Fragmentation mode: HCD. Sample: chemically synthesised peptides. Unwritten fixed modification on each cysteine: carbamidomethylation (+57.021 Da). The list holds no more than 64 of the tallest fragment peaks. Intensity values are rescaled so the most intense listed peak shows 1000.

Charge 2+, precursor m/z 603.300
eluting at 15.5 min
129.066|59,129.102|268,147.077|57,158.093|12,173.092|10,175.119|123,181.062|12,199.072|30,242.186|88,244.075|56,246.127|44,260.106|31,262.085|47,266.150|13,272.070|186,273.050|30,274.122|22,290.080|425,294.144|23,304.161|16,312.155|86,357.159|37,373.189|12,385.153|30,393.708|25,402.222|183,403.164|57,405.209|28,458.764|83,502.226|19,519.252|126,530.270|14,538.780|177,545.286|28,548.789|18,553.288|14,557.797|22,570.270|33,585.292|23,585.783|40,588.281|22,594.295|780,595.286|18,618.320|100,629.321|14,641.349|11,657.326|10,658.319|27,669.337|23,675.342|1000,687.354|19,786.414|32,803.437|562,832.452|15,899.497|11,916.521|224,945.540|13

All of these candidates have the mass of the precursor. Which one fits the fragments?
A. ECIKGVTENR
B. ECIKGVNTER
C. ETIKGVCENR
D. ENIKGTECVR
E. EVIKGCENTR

Which one? B, ECIKGVNTER. b and y ions that find a matching peak: 13 for A, 15 for B, 2 for C, 2 for D and 4 for E.

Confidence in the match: almost certain
Matched peaks: 158.093 y1-NH3, 175.119 y1, 242.186 int IK, 246.127 int CI-CO, 262.085 a2, 272.070 b2-H2O, 274.122 int CI, 290.080 b2, 304.161 y2, 385.153 b3-H2O, 393.708 y7-NH3++, 402.222 y7++, 403.164 b3, 405.209 y3, 458.764 y8++, 502.226 y4-NH3, 519.252 y4, 530.270 y9-NH3++, 538.780 y9++, 570.270 b5-H2O, 588.281 b5, 594.295 parent-H2O++, 618.320 y5, 657.326 y6-H2O, 658.319 y6-NH3, 669.337 b6-H2O, 675.342 y6, 687.354 b6, 786.414 y7-NH3, 803.437 y7, 899.497 y8-NH3, 916.521 y8